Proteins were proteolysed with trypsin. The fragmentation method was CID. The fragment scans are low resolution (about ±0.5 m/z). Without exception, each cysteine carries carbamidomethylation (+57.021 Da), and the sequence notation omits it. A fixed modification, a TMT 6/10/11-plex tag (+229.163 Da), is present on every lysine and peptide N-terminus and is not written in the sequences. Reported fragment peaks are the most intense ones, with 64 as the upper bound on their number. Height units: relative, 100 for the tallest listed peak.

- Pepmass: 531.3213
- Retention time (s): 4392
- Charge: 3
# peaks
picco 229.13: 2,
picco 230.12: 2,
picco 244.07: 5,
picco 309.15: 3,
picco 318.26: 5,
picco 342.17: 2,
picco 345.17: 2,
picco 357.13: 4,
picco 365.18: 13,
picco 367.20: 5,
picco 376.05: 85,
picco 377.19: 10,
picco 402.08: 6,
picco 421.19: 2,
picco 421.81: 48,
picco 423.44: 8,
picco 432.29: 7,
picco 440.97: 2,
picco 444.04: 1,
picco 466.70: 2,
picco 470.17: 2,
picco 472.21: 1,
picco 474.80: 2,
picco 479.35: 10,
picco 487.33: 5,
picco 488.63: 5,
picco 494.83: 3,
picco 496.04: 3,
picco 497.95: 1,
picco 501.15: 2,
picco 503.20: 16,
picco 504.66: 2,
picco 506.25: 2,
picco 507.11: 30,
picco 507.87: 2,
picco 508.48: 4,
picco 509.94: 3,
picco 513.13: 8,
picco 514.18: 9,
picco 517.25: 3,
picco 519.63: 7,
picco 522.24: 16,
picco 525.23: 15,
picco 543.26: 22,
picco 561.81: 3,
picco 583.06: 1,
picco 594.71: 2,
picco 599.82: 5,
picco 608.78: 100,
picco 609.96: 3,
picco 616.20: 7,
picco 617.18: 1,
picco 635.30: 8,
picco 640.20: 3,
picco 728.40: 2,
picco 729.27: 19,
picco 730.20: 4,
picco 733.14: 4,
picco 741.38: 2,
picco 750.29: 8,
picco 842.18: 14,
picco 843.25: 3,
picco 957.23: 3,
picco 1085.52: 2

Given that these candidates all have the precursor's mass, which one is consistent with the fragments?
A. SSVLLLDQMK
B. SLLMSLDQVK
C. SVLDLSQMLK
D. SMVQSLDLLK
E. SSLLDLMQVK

The answer is A, SSVLLLDQMK.

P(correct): 0.99
Fragment matches:
318.26,y3^2+
365.18,b5^2+
376.05,y1 or a2
421.81,b6^2+
423.44,y5-H2O^2+ or y5-NH3^2+
432.29,y5^2+
479.35,b7^2+
488.63,y6^2+
503.20,b3
507.11,y2
525.23,prec-H2O^3+
543.26,b8^2+
599.82,b9-H2O^2+
608.78,b9^2+
616.20,b4
635.30,y3
729.27,b5
730.20,b5 13C
733.14,y4-NH3
750.29,y4
842.18,b6
843.25,b6 13C
957.23,b7
1085.52,b8